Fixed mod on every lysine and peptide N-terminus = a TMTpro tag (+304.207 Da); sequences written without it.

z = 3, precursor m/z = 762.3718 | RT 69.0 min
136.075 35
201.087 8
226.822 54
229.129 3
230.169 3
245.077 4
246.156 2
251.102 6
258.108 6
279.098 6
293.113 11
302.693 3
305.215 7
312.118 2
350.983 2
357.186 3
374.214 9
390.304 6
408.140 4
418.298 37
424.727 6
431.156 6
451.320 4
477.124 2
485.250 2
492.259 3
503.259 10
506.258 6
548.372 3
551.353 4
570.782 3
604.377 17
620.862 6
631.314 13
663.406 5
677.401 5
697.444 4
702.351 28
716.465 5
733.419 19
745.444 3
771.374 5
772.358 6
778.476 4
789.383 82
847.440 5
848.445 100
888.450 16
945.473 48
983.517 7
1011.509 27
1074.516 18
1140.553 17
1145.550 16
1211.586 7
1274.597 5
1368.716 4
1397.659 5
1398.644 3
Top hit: IWEDYEAEGVSAQEQAR, probability 99%
PTMs: only the fixed ones
Theoretical neutral mass: 2284.0932 Da
Precursor mass error: +0.1 ppm
Intensity explained: 81%
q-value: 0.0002
Source protein: 2-oxoisovalerate dehydrogenase subunit alpha (Bd0972, Q6MP90)
Position in protein: 334-350
Precursor neutral mass: 2284.094 Da
Stretches of unproven order: A16-R17
Annotation:
  246.156 y2+
  374.214 y3+
  503.259 y4+
  631.314 y5+
  702.351 y6+
  789.383 y7+
  888.450 y8+
  945.473 y9+
  1074.516 y10+
  1145.550 y11+
  1274.597 y12+
  418.298 b1+
  604.377 b2+
  733.419 b3+
  848.445 b4+
  1011.509 b5+
  1140.553 b6+
  1211.586 b7+
  1397.659 b9+
  229.129 y2-NH3+
  357.186 y3-NH3+
  485.250 y4-H2O+
  771.374 y7-H2O+
  772.358 y7-NH3+
  390.304 a1+
  983.517 a5+
  201.087 int. EA
  245.077 int. ED
  251.102 int. DY-CO
  258.108 int. QE
  279.098 int. DY
  293.113 int. YE
  408.140 int. EDY
  431.156 int. WED
  136.075 immonium Y
  305.215 whole tag

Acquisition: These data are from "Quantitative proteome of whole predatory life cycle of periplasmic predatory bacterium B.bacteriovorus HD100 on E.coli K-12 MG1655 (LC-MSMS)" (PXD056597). The material is from Bdellovibrio bacteriovorus HD100. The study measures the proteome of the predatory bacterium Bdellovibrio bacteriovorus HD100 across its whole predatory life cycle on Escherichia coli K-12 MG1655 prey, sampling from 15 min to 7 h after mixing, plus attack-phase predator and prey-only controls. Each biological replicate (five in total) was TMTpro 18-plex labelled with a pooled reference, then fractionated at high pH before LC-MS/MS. Recorded for this sample: strain: HD100 and K-12 MG1655; material: cell pellet; genotype: wild type; medium: Ca/HEPES buffer. Digested with trypsin. Measured on Orbitrap Fusion Lumos.